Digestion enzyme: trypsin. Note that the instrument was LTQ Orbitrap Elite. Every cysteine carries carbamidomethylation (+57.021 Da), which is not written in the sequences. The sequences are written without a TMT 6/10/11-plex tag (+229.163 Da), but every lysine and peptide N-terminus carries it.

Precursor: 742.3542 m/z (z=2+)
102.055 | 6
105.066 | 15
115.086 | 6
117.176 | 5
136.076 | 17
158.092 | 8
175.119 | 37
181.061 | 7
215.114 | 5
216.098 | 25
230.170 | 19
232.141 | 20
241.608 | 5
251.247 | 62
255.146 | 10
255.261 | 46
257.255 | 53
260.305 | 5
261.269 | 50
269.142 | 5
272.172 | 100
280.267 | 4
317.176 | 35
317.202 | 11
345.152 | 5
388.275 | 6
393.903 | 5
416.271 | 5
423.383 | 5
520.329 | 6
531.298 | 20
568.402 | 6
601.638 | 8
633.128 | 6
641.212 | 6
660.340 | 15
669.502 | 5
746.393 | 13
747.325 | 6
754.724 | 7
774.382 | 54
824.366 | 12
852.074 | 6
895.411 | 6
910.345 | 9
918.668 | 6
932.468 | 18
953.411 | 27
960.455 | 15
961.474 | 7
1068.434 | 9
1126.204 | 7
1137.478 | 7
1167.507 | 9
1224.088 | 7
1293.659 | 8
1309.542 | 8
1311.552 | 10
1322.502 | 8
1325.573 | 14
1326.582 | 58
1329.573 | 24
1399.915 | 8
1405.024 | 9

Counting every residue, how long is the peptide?
10 amino acid residues.

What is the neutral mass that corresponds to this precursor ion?
1482.694 Da, from (m/z − 1.00728) × 2.

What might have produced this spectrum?
1. SVDENWYEGR, 99%

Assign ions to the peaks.
y1: 175.119
y2: 232.141
y6: 824.366
y7: 953.411
y8: 1068.434
y9: 1167.507
b1: 317.202
b2: 416.271
b3: 531.298
b4: 660.340
b5: 774.382
b6: 960.455
y1-NH3: 158.092
y2-NH3: 215.114
a2: 388.275
a5: 746.393
a6: 932.468
E immonium: 102.055
Y immonium: 136.076
tag ion: 230.170

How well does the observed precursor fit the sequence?
Since the calculated m/z is 742.3544, the error works out to -0.2 ppm.

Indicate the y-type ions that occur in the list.
y1, y2, y6, y7, y8 and y9.